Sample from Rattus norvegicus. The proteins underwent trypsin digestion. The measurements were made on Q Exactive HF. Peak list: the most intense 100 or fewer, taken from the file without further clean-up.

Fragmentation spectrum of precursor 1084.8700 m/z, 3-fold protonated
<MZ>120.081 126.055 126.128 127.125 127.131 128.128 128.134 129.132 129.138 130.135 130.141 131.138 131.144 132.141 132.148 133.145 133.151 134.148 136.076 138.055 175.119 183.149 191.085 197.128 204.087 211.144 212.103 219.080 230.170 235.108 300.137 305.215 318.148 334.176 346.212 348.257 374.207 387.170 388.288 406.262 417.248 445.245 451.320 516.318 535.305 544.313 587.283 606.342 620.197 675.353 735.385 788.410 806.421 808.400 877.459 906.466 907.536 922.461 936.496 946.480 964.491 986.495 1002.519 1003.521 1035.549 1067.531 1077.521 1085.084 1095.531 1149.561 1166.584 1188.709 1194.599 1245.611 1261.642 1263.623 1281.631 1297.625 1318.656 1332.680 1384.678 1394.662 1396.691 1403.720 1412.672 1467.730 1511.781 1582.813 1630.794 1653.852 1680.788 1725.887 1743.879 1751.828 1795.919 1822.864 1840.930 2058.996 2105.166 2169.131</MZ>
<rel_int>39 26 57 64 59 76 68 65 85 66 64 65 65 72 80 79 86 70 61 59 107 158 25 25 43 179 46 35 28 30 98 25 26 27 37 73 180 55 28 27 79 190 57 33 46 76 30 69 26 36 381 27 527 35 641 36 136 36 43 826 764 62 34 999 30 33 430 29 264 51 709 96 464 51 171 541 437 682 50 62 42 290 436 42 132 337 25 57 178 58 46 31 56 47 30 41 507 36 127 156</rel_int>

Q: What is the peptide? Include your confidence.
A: [+304.2071]-TEAEAASMVSMPLYAVMYPVFNELER
Probability: 99%
Next best: none close

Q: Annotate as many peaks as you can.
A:
175.119 y1
417.248 y3
906.466 y7
1003.521 y8
1166.584 y9
1297.625 y10
1396.691 y11
1467.730 y12
1630.794 y13
1743.879 y14
1840.930 y15
986.495 y16²⁺
2058.996 y17
406.262 b1
535.305 b2
606.342 b3
735.385 b4
806.421 b5
877.459 b6
964.491 b7
1095.531 b8
1194.599 b9
1281.631 b10
1412.672 b11
1149.561 y9-NH3
788.410 b5-H2O
946.480 b7-H2O
1077.521 b8-H2O
1263.623 b10-H2O
1394.662 b11-H2O
936.496 a7
1067.531 a8
1384.678 a11
183.149 int. PL-CO
191.085 int. SM-CO
197.128 int. PV
211.144 int. PL
219.080 int. SM
235.108 int. YA
300.137 int. SMV-H2O
318.148 int. SMV
334.176 int. YAV
374.207 int. PLY
445.245 int. PLYA
544.313 int. PLYAV
587.283 int. PVFNE
675.353 int. PLYAVM
120.081 immonium F
136.076 immonium Y
305.215 tag ion
126.128 tag reporter
127.125 tag reporter
127.131 tag reporter
128.128 tag reporter
128.134 tag reporter
129.132 tag reporter
129.138 tag reporter
130.135 tag reporter
130.141 tag reporter
131.138 tag reporter
131.144 tag reporter
132.141 tag reporter
132.148 tag reporter
133.145 tag reporter
133.151 tag reporter
134.148 tag reporter

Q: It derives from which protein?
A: Programmed cell death protein 10 (Pdcd10, Q6NX65), residues 8 to 33.

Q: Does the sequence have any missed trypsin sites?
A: No missed cleavages.